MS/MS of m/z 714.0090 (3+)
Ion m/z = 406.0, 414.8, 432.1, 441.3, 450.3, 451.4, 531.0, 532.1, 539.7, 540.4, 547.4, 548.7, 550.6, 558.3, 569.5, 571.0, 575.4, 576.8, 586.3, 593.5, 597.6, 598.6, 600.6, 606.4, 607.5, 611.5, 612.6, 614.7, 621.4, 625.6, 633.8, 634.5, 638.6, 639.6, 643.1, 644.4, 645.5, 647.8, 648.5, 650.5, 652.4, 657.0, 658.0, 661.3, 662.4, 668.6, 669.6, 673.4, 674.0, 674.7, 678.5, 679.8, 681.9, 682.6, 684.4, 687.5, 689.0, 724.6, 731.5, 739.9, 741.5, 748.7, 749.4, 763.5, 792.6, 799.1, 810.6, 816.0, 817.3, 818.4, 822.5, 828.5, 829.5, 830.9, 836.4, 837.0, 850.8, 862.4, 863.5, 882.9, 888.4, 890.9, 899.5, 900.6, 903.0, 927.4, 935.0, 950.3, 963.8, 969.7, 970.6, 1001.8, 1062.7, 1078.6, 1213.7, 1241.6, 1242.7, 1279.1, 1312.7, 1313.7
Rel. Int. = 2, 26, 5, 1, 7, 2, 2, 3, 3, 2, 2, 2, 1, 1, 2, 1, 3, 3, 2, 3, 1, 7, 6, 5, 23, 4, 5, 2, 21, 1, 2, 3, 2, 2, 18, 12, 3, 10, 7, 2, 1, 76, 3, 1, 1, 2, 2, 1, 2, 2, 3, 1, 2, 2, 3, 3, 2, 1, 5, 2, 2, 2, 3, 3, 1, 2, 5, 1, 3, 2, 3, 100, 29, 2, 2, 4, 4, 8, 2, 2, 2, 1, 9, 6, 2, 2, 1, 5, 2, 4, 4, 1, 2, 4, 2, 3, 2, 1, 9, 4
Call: DRAC(+57.02)FLVTDYAPSPDGSIR
Probability correct: 99%
Molecular formula: C92H142N26O31S
Theoretical neutral mass: 2139.0055 Da
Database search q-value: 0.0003
Order not fixed by the main ion series: D1-L6, T8-D9, P14-R19
Assigned peaks:
414.8,y8++
450.3,y9++
539.7,b9++
621.4,b10++
644.4,y6
645.5,y6 iso1
647.8,b11-H2O++
657.0,b11++
731.5,y7
763.5,b6
828.5,y8
829.5,y8 iso1
862.4,b7
863.5,b7 iso1
899.5,y9 or y16++
1078.6,b9
1241.6,b10
1242.7,b10 iso1
1312.7,b11
1313.7,b11 iso1

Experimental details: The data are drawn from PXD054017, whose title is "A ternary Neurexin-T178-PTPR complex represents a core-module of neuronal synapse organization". The study's record names Mus musculus and Rattus norvegicus. Recorded for this sample: material: brain membrane fraction; treatment: affinity purification with anti-TAFA2; method: Orbitrap Elite, CID top10. Protein digestion was performed with trypsin. The experiment used CID for fragmentation. MS2 resolution: low (0.5 m/z tolerance).